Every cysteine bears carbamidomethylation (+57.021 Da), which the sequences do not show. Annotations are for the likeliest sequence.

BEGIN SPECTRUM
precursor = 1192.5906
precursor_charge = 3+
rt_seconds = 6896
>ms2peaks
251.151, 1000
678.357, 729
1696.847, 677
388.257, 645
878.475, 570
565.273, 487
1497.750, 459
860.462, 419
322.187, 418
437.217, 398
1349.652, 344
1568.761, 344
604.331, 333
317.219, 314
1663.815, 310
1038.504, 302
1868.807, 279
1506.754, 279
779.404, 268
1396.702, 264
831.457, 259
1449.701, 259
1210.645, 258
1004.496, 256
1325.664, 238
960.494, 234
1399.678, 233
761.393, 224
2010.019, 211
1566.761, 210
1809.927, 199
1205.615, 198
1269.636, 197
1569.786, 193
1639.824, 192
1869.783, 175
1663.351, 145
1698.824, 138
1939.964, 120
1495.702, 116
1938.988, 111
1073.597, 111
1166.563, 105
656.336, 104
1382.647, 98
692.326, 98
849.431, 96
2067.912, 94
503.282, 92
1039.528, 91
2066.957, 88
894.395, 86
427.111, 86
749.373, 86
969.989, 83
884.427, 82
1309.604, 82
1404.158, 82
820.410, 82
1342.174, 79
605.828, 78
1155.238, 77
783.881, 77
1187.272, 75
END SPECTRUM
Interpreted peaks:
- 317.219: y3
- 388.257: y4
- 503.282: y5
- 604.331: y6
- 831.457: y8
- 960.494: y9
- 1073.597: y10
- 1210.645: y11
- 605.828: y11^2+
- 1325.664: y12
- 1396.702: y13
- 1497.750: y14
- 749.373: y14^2+
- 1639.824: y16
- 820.410: y16^2+
- 1696.847: y17
- 1809.927: y18
- 1938.988: y19
- 969.989: y19^2+
- 2010.019: y20
- 1205.615: y24^2+
- 1269.636: y26^2+
- 1349.652: y27^2+
- 1449.701: y29^2+
- 251.151: b2
- 322.187: b3
- 437.217: b4
- 565.273: b5
- 678.357: b6
- 779.404: b7
- 878.475: b8
- 1038.504: b9
- 1166.563: b11
- 1382.647: b13
- 1495.702: b14
- 1566.761: b15
- 783.881: b15^2+
- 1004.496: b20^2+
- 761.393: b7-H2O
- 860.462: b8-H2O
Proposed sequence: LHADQLTVCGASELAAELGAATADHLEQVTDAGLK, 0.99
Molecular formula: C151H247N43O55S | Theoretical neutral mass: 3574.7573 Da | Matched intensity: 77% | Protein's organism: Myxococcus xanthus

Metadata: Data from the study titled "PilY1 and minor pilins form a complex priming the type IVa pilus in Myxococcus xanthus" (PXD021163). The sample was obtained from Myxococcus xanthus DK 1622. The sample: strain: DK1622 derivative. Protein digestion was performed with trypsin. Instrument used: Q Exactive.